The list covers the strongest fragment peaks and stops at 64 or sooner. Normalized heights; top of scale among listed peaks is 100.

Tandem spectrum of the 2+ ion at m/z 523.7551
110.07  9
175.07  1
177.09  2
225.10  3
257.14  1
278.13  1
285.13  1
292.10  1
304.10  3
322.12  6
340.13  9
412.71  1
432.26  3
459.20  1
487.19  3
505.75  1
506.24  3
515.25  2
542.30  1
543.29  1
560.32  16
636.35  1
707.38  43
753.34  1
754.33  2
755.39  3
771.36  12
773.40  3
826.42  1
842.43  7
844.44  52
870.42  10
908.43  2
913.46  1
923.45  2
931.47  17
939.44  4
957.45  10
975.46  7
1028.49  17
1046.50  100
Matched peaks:
- 177.09: y2
- 432.26: y4
- 560.32: y5
- 707.38: y6
- 844.44: y7
- 931.47: y8
- 340.13: b3
- 487.19: b4
- 771.36: b6
- 870.42: b7
- 957.45: b8
- 542.30: y5-18
- 543.29: y5-17
- 913.46: y8-18
- 322.12: b3-18
- 753.34: b6-18
- 754.33: b6-17
- 939.44: b8-18
- 175.07: a2
- 459.20: a4
- 842.43: a7
- 515.25: parent-17^2+
- 1046.50: parent
- 225.10: int(SH)
- 257.14: int(HF-28)
- 285.13: int(HF)
- 110.07: immonium H
Assignment: DSHFQRVSA
Probability: 0.99
Competing matches: none close
PTMs: none
Calculated mass: 1045.4941 Da
Error: +1.5 ppm
Matched intensity: 87%
Bond coverage: 8 of 8
Protein match: Nuclear receptor corepressor 1 (NCOR1, O75376)
Protein's organism: Homo sapiens
Observed mass: 1045.496 Da

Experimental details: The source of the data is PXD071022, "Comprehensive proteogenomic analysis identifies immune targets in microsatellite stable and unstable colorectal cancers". Organism(s): Homo sapiens. Recorded for this sample: material: primary tumor tissue (colon); clinical group: colorectal adenocarcinoma; extract: HLA class I peptides (W6/32 immunoprecipitation). Data were acquired on peptides that had not been treated with a protease. Measured on Orbitrap Ascend.